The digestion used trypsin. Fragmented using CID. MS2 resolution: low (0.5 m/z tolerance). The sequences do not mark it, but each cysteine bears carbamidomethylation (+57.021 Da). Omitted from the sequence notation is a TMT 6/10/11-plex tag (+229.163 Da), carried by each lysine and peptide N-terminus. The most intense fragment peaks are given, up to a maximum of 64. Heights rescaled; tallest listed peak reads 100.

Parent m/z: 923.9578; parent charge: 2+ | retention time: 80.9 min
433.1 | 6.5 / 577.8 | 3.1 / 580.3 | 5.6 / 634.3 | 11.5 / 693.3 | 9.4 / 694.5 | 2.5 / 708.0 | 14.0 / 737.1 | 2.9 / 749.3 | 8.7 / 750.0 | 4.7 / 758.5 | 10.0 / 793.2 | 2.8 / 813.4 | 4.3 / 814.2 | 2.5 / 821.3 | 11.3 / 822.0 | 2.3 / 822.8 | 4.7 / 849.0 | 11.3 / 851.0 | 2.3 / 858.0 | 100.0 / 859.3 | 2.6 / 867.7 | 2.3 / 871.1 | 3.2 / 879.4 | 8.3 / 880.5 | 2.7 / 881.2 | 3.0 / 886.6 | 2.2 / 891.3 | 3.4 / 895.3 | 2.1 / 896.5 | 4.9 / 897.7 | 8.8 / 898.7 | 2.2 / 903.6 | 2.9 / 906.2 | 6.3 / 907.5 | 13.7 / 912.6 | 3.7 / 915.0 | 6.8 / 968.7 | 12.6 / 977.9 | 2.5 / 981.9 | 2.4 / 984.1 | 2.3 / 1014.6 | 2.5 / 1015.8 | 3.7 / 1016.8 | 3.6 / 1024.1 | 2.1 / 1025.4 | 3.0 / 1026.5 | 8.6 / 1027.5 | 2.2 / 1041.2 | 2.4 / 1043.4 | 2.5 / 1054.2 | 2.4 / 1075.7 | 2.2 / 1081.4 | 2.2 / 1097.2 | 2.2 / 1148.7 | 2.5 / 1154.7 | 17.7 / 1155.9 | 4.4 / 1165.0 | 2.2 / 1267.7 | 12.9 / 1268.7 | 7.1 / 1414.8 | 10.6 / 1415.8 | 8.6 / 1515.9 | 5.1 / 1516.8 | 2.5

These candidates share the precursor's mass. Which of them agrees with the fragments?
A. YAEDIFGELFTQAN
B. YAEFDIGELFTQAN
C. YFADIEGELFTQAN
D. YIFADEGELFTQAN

Candidate A: YAEDIFGELFTQAN. Compare the matched b and y ions: 14 for A, 11 for B, 11 for C and 11 for D.

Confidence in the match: 99%
Annotation: 433.1 (y4), 580.3 (y5), 693.3 (y6), 694.5 (y6 13C), 821.3 (b5), 879.4 (y8), 880.5 (y8 13C), 915.0 (precursor-H2O 2+), 968.7 (b6), 1025.4 (b7), 1026.5 (y9), 1027.5 (y9 13C), 1154.7 (b8), 1155.9 (b8 13C), 1267.7 (b9), 1268.7 (b9 13C), 1414.8 (b10), 1415.8 (b10 13C), 1515.9 (b11), 1516.8 (b11 13C)